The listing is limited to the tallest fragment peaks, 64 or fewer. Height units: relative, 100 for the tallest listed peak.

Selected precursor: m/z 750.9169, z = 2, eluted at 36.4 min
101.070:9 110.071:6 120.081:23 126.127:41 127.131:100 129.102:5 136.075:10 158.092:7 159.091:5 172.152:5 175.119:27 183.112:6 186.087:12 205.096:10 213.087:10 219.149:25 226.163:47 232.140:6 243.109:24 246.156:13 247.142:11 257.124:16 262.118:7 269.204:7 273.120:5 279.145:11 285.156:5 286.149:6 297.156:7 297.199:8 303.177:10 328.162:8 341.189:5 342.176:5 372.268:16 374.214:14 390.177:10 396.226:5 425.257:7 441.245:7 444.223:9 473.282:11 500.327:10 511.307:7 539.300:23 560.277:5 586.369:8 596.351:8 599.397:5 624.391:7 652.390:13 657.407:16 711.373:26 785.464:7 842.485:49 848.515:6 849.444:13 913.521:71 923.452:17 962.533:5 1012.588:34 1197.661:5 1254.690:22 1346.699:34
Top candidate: VFGGQVAGQALVAAGR (confident)
Theoretical neutral mass: 1499.8209 Da
Intensity explained: 44%
Backbone bonds with an ion: 13 of 15
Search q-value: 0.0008
Protein: Acyl-CoA thioesterase 2 (tesB, A0AA45R333)
Position in protein: 60-75
Protein's organism: Actinosynnema pretiosum
Measured neutral mass: 1499.819 Da
Fragment ions:
m/z 175.119: y1
m/z 232.140: y2
m/z 303.177: y3
m/z 374.214: y4
m/z 473.282: y5
m/z 586.369: y6
m/z 657.407: y7
m/z 785.464: y8
m/z 842.485: y9
m/z 913.521: y10
m/z 1012.588: y11
m/z 1197.661: y13
m/z 1254.690: y14
m/z 247.142: b2
m/z 158.092: y1-NH3
m/z 219.149: a2
m/z 243.109: internal-GGQ
m/z 257.124: internal-AGQ
m/z 262.118: internal-FGG
m/z 285.156: internal-GQV
m/z 328.162: internal-AGQA
m/z 342.176: internal-GGQV
m/z 390.177: internal-FGGQ
m/z 101.070: immonium Q
m/z 120.081: immonium F

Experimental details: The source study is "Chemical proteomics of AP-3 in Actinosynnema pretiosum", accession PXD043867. Organism(s): Actinosynnema pretiosum. The study asks which proteins of the ansamitocin P-3 (AP-3) producer Actinosynnema pretiosum bind its own product. Cell lysates were photo-crosslinked with an AP-3-derived diazirine-alkyne probe (QG-YNE) or a control probe lacking AP-3 (dead-YNE), enriched on streptavidin, and compared by TMT 2-plex in three assays with different UV exposure times. Experimental condition: strain: ATCC 31280; material: mycelium cell lysate; genotype: wild type; extract: photoaffinity probe pull-down, streptavidin enrichment; tmt mix: dead-YNE control probe (126) and QG-YNE AP-3 probe (127). The protein sample was treated with trypsin for digestion. Peptides were fragmented with HCD and the spectra were recorded on Orbitrap Fusion Lumos.